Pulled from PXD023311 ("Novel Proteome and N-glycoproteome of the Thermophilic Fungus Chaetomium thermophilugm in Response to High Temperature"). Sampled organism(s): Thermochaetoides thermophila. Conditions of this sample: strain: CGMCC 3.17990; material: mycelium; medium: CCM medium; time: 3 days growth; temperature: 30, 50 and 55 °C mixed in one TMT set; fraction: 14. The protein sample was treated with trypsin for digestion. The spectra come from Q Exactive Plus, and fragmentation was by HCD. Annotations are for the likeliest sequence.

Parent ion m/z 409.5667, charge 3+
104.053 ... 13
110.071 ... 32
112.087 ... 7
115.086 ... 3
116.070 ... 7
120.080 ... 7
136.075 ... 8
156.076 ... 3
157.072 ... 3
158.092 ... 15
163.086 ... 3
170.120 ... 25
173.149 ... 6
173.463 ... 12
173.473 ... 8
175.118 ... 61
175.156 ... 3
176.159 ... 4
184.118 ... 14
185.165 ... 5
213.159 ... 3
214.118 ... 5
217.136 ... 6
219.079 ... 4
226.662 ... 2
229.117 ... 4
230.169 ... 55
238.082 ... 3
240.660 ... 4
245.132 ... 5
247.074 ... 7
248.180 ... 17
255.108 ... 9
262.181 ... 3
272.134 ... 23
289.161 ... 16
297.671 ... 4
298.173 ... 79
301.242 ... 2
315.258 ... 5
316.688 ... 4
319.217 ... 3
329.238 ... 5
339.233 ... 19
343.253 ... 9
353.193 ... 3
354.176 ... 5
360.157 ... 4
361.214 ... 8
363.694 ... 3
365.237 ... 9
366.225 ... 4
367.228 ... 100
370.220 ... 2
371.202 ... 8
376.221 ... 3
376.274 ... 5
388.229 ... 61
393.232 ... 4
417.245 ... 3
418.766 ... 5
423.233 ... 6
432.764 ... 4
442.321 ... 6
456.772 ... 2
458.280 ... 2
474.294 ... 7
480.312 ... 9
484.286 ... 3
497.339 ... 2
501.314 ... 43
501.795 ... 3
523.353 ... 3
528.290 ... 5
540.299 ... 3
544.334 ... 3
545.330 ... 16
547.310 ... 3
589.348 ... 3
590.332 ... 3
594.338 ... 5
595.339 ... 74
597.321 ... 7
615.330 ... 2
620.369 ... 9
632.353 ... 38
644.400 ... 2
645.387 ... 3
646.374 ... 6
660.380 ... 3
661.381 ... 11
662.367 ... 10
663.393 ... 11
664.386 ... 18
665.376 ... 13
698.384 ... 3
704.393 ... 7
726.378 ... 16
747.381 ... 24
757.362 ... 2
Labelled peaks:
175.118  y1 +R
289.161  y2 +N
388.229  y3 +V
501.314  y4 +L
632.353  y5 +M
747.381  y6 +D
367.228  b1 +[TMT6plex]-H
184.118  b1++
480.312  b2 +L
240.660  b2++
595.339  b3 +D
298.173  b3++
726.378  b4 +M
363.694  b4++
158.092  y1-NH3
272.134  y2-NH3
370.220  y3-H2O
371.202  y3-NH3
484.286  y4-NH3
615.330  y5-NH3
339.233  a1
698.384  a4
185.165  internal LV-CO
213.159  internal LV
214.118  internal VN
217.136  internal ML-CO
219.079  internal DM-CO
229.117  internal LD
245.132  internal ML
247.074  internal DM
360.157  internal LDM
104.053  M immonium
110.071  H immonium
112.087  R-NH3 immonium
230.169  cleaved tag
Call: [TMT6plex]-HLDMLVNR (very strong, 99%)
Formula: C50[13C]4H92N15[15N]O14S
Theoretical neutral mass: 1225.6804 Da
Precursor mass error: -1.7 ppm
Explained intensity: 66%
Source protein: Lysyl-tRNA synthetase (CTHT_0073570, G0SHW1)
Location: 185-192
Taxon: Chaetomium thermophilum